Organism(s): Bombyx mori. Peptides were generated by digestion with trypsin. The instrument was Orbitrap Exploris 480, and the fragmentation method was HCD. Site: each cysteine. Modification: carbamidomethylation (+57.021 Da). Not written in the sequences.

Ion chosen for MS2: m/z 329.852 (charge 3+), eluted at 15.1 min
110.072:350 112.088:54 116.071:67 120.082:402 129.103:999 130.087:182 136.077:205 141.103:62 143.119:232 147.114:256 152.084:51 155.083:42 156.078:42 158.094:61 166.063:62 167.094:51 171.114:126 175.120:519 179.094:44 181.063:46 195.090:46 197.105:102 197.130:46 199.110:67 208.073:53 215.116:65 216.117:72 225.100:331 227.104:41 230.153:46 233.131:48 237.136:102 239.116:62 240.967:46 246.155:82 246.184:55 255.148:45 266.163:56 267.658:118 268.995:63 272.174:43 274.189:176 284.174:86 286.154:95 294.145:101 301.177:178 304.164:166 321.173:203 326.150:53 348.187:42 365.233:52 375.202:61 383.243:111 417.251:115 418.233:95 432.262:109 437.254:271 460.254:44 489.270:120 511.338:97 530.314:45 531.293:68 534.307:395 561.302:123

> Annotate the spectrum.
- H immonium, 110.072
- R-NH3 immonium, 112.088
- Y immonium, 136.077
- y(1)-NH3, 158.094
- y(1), 175.120
- a(2), 197.105
- b(2), 225.100
- y(4)^2+, 267.658
- y(2), 274.189
- b(3), 326.150
- y(3), 437.254
- y(4), 534.307

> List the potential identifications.
SHTKPYVR, 0.99

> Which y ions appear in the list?
y1, y2, y3 and y4.

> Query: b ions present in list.
b2 and b3.